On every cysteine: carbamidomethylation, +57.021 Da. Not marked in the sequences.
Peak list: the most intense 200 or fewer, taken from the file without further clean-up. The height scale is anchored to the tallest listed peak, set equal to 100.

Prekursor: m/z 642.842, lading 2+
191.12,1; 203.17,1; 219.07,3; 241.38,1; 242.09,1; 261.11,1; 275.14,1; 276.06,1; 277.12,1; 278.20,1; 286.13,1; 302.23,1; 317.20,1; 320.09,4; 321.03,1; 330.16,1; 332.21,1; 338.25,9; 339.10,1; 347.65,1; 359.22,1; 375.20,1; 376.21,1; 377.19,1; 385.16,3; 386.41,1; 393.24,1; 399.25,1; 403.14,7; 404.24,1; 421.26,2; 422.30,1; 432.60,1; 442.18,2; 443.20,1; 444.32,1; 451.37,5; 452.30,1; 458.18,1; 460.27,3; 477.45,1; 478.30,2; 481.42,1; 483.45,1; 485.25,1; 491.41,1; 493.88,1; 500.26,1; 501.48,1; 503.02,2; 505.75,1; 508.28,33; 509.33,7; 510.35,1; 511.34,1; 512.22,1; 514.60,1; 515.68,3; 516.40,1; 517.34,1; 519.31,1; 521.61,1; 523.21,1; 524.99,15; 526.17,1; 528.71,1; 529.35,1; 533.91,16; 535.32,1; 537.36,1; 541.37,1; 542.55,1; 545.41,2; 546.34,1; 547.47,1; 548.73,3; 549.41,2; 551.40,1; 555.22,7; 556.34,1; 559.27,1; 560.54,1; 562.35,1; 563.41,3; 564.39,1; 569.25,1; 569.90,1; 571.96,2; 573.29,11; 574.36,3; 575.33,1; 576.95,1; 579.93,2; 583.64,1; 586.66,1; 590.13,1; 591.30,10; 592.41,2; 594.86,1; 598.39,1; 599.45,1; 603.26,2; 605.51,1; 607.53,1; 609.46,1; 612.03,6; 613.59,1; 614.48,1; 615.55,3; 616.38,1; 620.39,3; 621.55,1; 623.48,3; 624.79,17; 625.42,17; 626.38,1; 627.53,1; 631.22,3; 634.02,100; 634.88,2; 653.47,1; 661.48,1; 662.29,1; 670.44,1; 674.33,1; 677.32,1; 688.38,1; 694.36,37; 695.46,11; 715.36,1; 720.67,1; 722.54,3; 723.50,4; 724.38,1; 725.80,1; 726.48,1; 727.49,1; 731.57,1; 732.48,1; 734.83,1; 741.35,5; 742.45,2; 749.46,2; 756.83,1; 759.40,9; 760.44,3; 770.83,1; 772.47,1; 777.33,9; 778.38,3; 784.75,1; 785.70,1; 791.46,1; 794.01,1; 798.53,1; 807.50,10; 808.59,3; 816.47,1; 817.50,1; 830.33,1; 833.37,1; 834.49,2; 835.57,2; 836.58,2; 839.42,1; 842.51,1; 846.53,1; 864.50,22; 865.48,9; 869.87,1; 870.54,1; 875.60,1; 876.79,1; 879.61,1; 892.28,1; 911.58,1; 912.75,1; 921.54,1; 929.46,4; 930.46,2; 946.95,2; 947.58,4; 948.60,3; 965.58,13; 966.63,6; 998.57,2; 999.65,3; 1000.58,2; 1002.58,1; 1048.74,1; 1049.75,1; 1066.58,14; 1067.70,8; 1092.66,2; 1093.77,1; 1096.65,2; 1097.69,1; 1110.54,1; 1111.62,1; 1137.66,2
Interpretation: FATTGLWGLYR - 0.99
PTMs: none; Chemical formula: C62H89N15O15; Matched intensity: 64%; Bonds covered: 8 of 10; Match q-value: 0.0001; From protein: Uncharacterized membrane protein YlmG (ylmG, O31729); Protein positions: 76-86; Taxon: Bacillus subtilis
Labelled peaks: [(219.07, "b2"), (320.09, "b3"), (338.25, "y2"), (403.14, "b4-H2O"), (404.24, "b4-H2O isotope"), (421.26, "b4"), (422.30, "b4 isotope"), (451.37, "y3"), (452.30, "y3 isotope"), (460.27, "b5-H2O"), (508.28, "y4"), (509.33, "y4 isotope"), (524.99, "y9-H2O++"), (533.91, "y9++"), (563.41, "a6"), (573.29, "b6-H2O"), (574.36, "b6-H2O isotope"), (591.30, "b6"), (592.41, "b6 isotope"), (634.02, "parent-H2O++"), (694.36, "y5"), (695.46, "y5 isotope"), (759.40, "b7-H2O"), (760.44, "b7-H2O isotope"), (777.33, "b7"), (778.38, "b7 isotope"), (807.50, "y6"), (808.59, "y6 isotope"), (864.50, "y7"), (865.48, "y7 isotope"), (929.46, "b9-H2O"), (930.46, "b9-H2O isotope"), (965.58, "y8"), (966.63, "y8 isotope"), (1066.58, "y9"), (1067.70, "y9 isotope")]

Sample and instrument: The sample was obtained from Bacillus subtilis subsp. subtilis str. 168. The sample: strain: 168 trp+; material: cells; extract: trypsin digest; method: LTQ Orbitrap Elite, CID. The peptides come from proteins digested with trypsin. Fragmented by CID. Fragment m/z values are accurate only to about 0.5.